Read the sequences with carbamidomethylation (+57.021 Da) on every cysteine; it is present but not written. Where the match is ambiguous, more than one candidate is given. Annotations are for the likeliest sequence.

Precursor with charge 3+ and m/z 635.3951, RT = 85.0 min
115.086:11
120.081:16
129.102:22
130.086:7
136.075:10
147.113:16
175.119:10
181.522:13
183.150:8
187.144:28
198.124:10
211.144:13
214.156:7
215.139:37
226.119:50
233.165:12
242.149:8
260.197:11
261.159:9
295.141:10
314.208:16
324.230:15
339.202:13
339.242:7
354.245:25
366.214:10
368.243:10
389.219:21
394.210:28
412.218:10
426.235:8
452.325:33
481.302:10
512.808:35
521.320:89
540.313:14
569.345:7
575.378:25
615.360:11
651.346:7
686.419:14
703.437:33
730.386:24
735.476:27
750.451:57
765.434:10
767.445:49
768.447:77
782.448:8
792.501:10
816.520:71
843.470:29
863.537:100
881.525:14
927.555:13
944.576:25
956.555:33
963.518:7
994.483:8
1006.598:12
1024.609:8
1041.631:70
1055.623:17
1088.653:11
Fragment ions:
147.113 y1+ +K
260.197 y2+ +L
187.144 y3++ +L
575.378 y5+ +TT
703.437 y6+ +Q
816.520 y7+ +L
944.576 y8+ +Q
1041.631 y9+ +P
521.320 y9++
226.119 b3+ +AGP
412.218 b5+ +SV
540.313 b6+ +K
750.451 b8+ +PL
863.537 b9+ +L
1088.653 b11+ +PQ
129.102 y1-H2O+
130.086 y1-NH3+
927.555 y8-NH3+
1024.609 y9-NH3+
512.808 y9-NH3++
569.345 y10-NH3++
295.141 b4-H2O+
394.210 b5-H2O+
198.124 a3+
183.150 int(PL-CO)
211.144 int(PL)
214.156 int(QL-CO)
215.139 int(TL)
242.149 int(QL)
324.230 int(PLL)
339.202 int(LPQ)
339.242 int(KPL)
452.325 int(KPLL)
Candidate: AGPSVKPLLPQLQTTLLK (confidence 0.90)
PTMs: none | Calculated monoisotopic mass: 1903.1506 Da | Error: +6.7 ppm | Species: Toxoplasma gondii | Order not fixed by the main ion series: A1-P3, S4-V5, P7-L8

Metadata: The sample comes from Toxoplasma gondii ME49. Recorded for this sample: strain: ME49; extract: in-gel tryptic digest. For digestion, trypsin was used. The mass spectrometer was Orbitrap Eclipse.